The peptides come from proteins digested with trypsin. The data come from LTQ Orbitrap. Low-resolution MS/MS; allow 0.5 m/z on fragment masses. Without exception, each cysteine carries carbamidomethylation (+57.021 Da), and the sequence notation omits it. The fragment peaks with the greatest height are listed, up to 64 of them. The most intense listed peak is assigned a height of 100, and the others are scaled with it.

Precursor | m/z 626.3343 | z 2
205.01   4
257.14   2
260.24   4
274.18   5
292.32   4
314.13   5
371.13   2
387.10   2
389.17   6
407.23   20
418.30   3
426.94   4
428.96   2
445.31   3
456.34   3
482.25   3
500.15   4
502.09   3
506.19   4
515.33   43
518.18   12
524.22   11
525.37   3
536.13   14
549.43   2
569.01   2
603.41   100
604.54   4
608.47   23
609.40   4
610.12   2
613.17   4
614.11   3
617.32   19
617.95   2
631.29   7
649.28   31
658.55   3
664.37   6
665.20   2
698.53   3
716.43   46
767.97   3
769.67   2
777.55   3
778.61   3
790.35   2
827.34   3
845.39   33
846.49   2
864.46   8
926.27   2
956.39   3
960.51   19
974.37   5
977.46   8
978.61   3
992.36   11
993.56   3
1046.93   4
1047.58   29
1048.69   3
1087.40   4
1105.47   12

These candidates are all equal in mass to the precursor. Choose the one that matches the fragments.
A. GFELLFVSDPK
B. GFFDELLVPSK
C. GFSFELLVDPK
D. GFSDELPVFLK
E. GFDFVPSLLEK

Candidate D: GFSDELPVFLK.

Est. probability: 0.99
Ions assigned: b2 (205.01); y2 (260.24); b3-18 (274.18); y3 (407.23); y4 (506.19); y9-18^2+ (515.33); b5-18 (518.18); y9^2+ (524.22); b5 (536.13); y5 (603.41); y5 iso1 (604.54); precursor-18^2+ (617.32); b6-18 (631.29); b6 (649.28); y6 (716.43); b8-18 (827.34); y7 or b8 (845.39); y8 (960.51); b9-18 (974.37); b9 (992.36); b9 iso1 (993.56); y9 (1047.58); y9 iso1 (1048.69); b10 (1105.47)